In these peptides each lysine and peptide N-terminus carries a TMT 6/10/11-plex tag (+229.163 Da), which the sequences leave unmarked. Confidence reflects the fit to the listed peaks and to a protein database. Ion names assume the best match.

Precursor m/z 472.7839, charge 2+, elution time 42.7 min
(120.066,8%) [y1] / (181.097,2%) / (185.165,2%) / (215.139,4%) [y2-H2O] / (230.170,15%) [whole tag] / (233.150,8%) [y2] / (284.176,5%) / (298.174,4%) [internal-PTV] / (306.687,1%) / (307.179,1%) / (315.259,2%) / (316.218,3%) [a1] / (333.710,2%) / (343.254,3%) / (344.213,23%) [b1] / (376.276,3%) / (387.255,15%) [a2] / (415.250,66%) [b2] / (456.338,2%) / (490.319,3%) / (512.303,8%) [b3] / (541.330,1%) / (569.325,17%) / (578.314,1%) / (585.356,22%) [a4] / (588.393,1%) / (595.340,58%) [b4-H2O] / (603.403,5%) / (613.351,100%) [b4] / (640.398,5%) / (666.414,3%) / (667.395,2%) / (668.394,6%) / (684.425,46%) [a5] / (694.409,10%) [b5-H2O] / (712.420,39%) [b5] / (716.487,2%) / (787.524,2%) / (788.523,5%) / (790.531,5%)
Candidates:
#1 NAPTVIT, probability 99%
Theoretical neutral mass: 943.5541 Da | Intensity explained: 84% | Backbone bonds with an ion: 6 of 6 | Protein match: Phosphoglucomutase 1 (Pgm1, Q9VUY9) | Residues: 554-560 | Taxon: Drosophila melanogaster | Observed mass: 943.553 Da | Order not shown by the fragments: none

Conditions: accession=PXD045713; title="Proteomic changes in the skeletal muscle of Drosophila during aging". Organism: Drosophila melanogaster. Conditions of this sample: run type: fraction series; strain: w1118; material: thorax (skeletal muscle), male; mixed conditions: age 1 week and 8 weeks; fraction: 11. Digest: trypsin. Which instrument and fragmentation? Orbitrap Fusion and HCD.